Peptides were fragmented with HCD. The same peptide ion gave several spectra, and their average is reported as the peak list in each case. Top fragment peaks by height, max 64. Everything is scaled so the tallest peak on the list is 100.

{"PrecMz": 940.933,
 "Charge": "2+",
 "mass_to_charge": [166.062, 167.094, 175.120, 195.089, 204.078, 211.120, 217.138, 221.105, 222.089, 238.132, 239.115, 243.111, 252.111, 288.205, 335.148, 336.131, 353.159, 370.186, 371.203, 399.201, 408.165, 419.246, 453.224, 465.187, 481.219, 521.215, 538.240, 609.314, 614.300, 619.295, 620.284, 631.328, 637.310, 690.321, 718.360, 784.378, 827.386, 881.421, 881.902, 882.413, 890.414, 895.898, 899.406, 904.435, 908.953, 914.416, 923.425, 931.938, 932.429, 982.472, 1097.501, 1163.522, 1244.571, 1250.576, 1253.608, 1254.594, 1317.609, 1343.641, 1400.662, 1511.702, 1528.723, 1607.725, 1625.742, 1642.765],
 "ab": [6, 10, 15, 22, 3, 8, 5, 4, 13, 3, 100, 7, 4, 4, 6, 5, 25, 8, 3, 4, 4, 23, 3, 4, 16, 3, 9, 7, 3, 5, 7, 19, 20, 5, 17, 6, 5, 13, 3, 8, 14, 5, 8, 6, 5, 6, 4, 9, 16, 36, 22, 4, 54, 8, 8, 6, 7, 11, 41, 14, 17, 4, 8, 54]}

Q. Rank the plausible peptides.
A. THNQGVFDTYSPDMLR (confident, 99%)

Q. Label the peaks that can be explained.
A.
y1+	175.120
y2+	288.205
y3+	419.246
y5+	631.328
y6+	718.360
y7+	881.421
y8+	982.472
y9+	1097.501
y10+	1244.571
y11+	1343.641
y12+	1400.662
y13+	1528.723
y14+	1642.765
y15++	890.414
b2+	239.115
b3+	353.159
b4+	481.219
b5+	538.240
b6+	637.310
b7+	784.378
b8+	899.406
b10+	1163.522
y5-NH3+	614.300
y13-NH3+	1511.702
y14-NH3+	1625.742
y15-NH3++	881.902
b2-H2O+	221.105
b3-H2O+	335.148
b3-NH3+	336.131
b5-NH3+	521.215
b6-H2O+	619.295
b6-NH3+	620.284
a2+	211.120
a4+	453.224
a6+	609.314
precursor-H2O++	931.938
precursor-NH3++	932.429
NQ internal	243.111
HN internal	252.111
NQGV internal	399.201
y7+ iso1	882.413